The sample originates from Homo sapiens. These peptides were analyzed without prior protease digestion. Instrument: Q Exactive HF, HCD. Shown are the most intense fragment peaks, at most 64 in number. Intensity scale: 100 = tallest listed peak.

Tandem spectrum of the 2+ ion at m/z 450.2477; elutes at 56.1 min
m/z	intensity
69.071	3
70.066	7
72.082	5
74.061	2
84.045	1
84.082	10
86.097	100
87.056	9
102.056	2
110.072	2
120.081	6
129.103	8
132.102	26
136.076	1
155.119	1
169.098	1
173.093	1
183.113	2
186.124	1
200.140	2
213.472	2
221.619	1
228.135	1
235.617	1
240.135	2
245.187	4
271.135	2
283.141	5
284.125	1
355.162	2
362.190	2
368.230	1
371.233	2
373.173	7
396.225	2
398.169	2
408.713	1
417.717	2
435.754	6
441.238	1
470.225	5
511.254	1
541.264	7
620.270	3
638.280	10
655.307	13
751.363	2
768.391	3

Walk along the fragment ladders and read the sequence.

Precursor at m/z 450.2477 and 2+, hence neutral mass 898.481 Da.

b ladder (N-terminus first), start = proton (1.007):
b(n) 373.173: +372.166 = tentatively W + W
b(n) 470.225: +97.052 = P
b(n) 541.264: +71.039 = A
b(n) 655.307: +114.043 = N
b(n) 768.391: +113.084 = L/I
From the final b ion to the full peptide (MH+, water subtracted): 113.09 = L/I

Partial sequence: [372.166]PANLL. L = Leu or Ile.

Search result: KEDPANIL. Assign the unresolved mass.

372.166 = KED (calculated 372.164)
The whole peptide comes to 898.476 Da, against 898.481 measured.

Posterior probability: 0.99
Peak annotations: 70.066 P immonium, 84.045 E-H2O immonium, 84.082 K-NH3 immonium, 86.097 L/I immonium, 87.056 N immonium, 102.056 E immonium, 132.102 y1, 169.098 int(PA), 200.140 int(NI-CO), 228.135 int(NI), 235.617 b4++, 240.135 b2-H2O, 245.187 y2, 271.135 b5++, 283.141 int(PAN), 284.125 int(DPA), 355.162 b3-H2O, 373.173 b3, 396.225 int(PANI), 398.169 int(DPAN), 441.238 p-H2O++, 470.225 b4, 541.264 b5, 638.280 b6-NH3, 655.307 b6, 751.363 b7-NH3, 768.391 b7